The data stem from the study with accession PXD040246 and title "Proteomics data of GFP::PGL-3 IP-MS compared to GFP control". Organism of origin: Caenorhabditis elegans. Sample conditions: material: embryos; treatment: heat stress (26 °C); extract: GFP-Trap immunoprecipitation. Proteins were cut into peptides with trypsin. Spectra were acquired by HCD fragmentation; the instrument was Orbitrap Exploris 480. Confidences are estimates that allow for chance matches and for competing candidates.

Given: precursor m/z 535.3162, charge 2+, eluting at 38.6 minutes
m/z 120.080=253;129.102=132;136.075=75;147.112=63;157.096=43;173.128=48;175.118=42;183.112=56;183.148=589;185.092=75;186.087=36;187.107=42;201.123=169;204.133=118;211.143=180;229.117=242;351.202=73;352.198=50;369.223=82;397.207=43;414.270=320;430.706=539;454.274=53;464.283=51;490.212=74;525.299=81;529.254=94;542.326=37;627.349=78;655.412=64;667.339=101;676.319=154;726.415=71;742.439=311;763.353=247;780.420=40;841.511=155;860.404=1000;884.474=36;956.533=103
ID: LDVSIQPIGK (prob. 99%)
Mods: none
Formula: C48H84N12O15
Share of listed intensity explained: 31%
Cleavages seen: 8 of 9
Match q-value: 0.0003
Species: Caenorhabditis elegans
Precursor neutral mass: 1068.618 Da
Residues whose order the peaks leave open: P7-I8
Annotation: 129.102 y1-H2O, 147.112 y1, 187.107 y2-NH3, 201.123 a2, 204.133 y2, 229.117 b2, 397.207 b4-H2O, 414.270 y4, 525.299 y5-NH3, 542.326 y5, 655.412 y6, 742.439 y7, 841.511 y8, 956.533 y9